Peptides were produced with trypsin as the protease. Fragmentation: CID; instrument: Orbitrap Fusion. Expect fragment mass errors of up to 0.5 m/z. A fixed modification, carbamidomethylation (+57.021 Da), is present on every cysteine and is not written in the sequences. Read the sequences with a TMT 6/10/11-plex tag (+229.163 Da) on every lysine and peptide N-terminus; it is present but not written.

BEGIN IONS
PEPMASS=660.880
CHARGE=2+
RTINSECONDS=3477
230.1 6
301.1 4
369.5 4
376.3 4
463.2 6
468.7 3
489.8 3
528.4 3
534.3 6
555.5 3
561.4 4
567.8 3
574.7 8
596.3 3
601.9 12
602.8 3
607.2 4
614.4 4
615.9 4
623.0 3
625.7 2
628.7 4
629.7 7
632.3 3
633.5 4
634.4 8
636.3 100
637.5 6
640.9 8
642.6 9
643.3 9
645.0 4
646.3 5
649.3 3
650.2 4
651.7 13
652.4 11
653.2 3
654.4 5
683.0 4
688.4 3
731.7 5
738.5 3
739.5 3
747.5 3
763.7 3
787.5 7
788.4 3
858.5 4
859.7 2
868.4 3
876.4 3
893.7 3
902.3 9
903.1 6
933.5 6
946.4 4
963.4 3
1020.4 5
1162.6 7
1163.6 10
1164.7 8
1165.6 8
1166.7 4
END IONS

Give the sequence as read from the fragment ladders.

A neutral mass of 1319.745 Da follows from the precursor at m/z 660.880 with charge 2+.

y fragments, read from the C-terminus, starting with one water and one proton (19.018):
y1 376.3: +357.3 = K(+229.16)
y2 463.2: +86.9 = S
y3 534.3: +71.1 = A
y4 633.5: +99.2 = V
y5 747.5: +114.0 = N
y6 876.4: +128.9 = E
y7 933.5: +57.1 = G
y8 1020.4: +86.9 = S
Remaining mass between the last y ion and MH+: 300.4 = A with the terminal +229.16

With a proton (1.007) as the starting point, the b ladder from the N-terminus reads:
b1 301.1: +300.1 = A with the terminal +229.16
b ion 688.4: +387.3 = an open gap
b ion 787.5: +99.1 = V
From: last b ion; to: whole peptide (MH+ - H2O); difference: 515.2 = an open gap

The peptide in the match is ASGENVASK, at 1319.745 Da by calculation.

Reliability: confident
Peak assignments:
ion	m/z
precursor-H2O^2	651.7
b6	787.5
y3	534.3
y7	933.5
y2	463.2
y8	1020.4
b1	301.1
y4	633.5
y1	376.3
y5	747.5
b5	688.4
y6	876.4
b6+i	788.4